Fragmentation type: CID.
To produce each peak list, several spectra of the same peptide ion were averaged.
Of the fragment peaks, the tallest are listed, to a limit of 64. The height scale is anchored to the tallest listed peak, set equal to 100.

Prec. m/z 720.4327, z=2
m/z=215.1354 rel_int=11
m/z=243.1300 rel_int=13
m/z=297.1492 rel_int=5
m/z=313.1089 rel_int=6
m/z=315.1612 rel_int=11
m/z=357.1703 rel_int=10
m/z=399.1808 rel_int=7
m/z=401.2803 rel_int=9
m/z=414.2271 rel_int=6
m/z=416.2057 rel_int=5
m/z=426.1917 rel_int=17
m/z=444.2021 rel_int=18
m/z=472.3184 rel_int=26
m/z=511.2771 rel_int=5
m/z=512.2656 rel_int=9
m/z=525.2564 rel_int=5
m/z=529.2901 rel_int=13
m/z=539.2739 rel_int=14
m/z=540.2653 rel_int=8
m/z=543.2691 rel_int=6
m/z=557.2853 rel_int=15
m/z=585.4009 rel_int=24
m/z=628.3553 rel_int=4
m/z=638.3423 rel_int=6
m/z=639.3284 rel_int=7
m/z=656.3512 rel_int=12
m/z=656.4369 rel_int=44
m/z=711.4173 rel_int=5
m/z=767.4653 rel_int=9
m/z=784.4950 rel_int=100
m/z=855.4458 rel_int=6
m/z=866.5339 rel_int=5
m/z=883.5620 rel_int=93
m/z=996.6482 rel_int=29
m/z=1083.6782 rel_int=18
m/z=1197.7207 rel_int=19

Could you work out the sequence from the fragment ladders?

The precursor appears at m/z 720.4327 with charge 2+; its neutral mass is 1438.851 Da.

y ions read from the C-terminal end; the starting point is water plus a proton (19.018):
y 401.2803: +382.2625 = a gap, not read here
y 472.3184: +71.0381 = A
y 585.4009: +113.0825 = L/I
y 656.4369: +71.0360 = A
y 784.4950: +128.0581 = Q
y 883.5620: +99.0670 = V
y 996.6482: +113.0862 = L/I
y 1083.6782: +87.0300 = S
y 1197.7207: +114.0425 = N
From the end of the y ladder to the whole peptide (MH+): 242.14 = a gap that fits E + L/I, or K + N (order open)

b series, N-terminal residue first, counted from a proton (1.007):
b2 243.1300: +242.1227 = a gap that fits E + L/I, or K + N (order open)
b3 357.1703: +114.0403 = N
b4 444.2021: +87.0318 = S
b5 557.2853: +113.0832 = L/I
b6 656.3512: +99.0659 = V
b8 855.4458: +199.0946 = a gap that fits A + Q (order open)

Together the steps give [242.1227 Da]NSLVQALA[382.2625 Da], with each open stretch written as its mass. L stands for leucine or isoleucine, which have the same mass.

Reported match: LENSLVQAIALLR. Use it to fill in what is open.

LE weighs 242.127, for the gap of 242.1227.
LLR weighs 382.269, for the gap of 382.2625.
Total: 1438.851 Da calculated, 1438.851 Da from the precursor.

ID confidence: 0.99
Fragment matches: y3+ = 401.2803, y4+ = 472.3184, y5+ = 585.4009, y6+ = 656.4369, y7+ = 784.4950, y8+ = 883.5620, y9+ = 996.6482, y10+ = 1083.6782, y11+ = 1197.7207, b2+ = 243.1300, b3+ = 357.1703, b4+ = 444.2021, b5+ = 557.2853, b6+ = 656.3512, b8+ = 855.4458, y7-NH3+ = 767.4653, y8-NH3+ = 866.5339, b4-H2O+ = 426.1917, b5-H2O+ = 539.2739, b5-NH3+ = 540.2653, b6-H2O+ = 638.3423, b6-NH3+ = 639.3284, a2+ = 215.1354, a4+ = 416.2057, a5+ = 529.2901, a6+ = 628.3553, parent-H2O++ = 711.4173, int(NSL-H2O) = 297.1492, int(NSL) = 315.1612, int(NSLV) = 414.2271